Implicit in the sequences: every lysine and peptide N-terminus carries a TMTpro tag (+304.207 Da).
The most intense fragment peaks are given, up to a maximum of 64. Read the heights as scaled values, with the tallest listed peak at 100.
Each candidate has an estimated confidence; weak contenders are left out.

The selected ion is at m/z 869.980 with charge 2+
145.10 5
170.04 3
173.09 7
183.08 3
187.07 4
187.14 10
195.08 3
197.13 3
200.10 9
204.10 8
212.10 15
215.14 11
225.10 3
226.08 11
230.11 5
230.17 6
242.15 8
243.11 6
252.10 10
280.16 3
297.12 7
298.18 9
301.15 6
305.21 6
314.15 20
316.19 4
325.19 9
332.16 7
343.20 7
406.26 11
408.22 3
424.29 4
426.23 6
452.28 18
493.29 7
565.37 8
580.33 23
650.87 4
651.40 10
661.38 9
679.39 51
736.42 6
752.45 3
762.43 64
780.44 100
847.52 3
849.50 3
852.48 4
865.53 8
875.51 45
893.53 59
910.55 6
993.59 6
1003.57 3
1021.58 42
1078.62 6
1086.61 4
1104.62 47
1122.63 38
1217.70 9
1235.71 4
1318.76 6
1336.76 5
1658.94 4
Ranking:
  TSSVTLQTITAQNA (0.99)
PTMs: only the fixed ones; Calculated mass: 1737.9433 Da; Share of listed intensity explained: 85%; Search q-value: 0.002; Termini: one end was not made by the enzyme; Stretches of unproven order: N13-A14
Peak identities:
| m/z | ion |
|---|---|
| 204.10 | y2 |
| 332.16 | y3 |
| 406.26 | b1 |
| 493.29 | b2 |
| 580.33 | b3 |
| 679.39 | b4 |
| 780.44 | b5 |
| 893.53 | b6 |
| 1021.58 | b7 |
| 1122.63 | b8 |
| 1235.71 | b9 |
| 1336.76 | b10 |
| 187.07 | y2-17 |
| 314.15 | y3-18 |
| 661.38 | b4-18 |
| 762.43 | b5-18 |
| 875.51 | b6-18 |
| 1003.57 | b7-18 |
| 1104.62 | b8-18 |
| 1217.70 | b9-18 |
| 1318.76 | b10-18 |
| 651.40 | a4 |
| 752.45 | a5 |
| 865.53 | a6 |
| 993.59 | a7 |
| 145.10 | int TA-28 |
| 173.09 | int TA |
| 187.14 | int TL-28 |
| 197.13 | int TL-18 |
| 200.10 | int AQ |
| 212.10 | int QT-18 |
| 215.14 | int TL |
| 230.11 | int QT |
| 242.15 | int LQ |
| 243.11 | int QN |
| 298.18 | int TIT-18 |
| 301.15 | int TAQ |
| 316.19 | int TIT |
| 325.19 | int TLQ-18 |
| 343.20 | int TLQ |
| 305.21 | whole tag |

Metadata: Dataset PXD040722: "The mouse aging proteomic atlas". The origin of the sample is Mus musculus. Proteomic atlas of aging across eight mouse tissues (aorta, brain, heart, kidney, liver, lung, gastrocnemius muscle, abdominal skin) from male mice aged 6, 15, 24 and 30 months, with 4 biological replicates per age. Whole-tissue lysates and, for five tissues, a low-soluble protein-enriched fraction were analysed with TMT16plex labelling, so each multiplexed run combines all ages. Recorded for this sample: strain: C57BL/6J; genotype: wild type; mixed in run: ages 6, 15, 24 and 30 months. The digestion used trypsin. Tandem mass spectra were obtained on Orbitrap Fusion Lumos.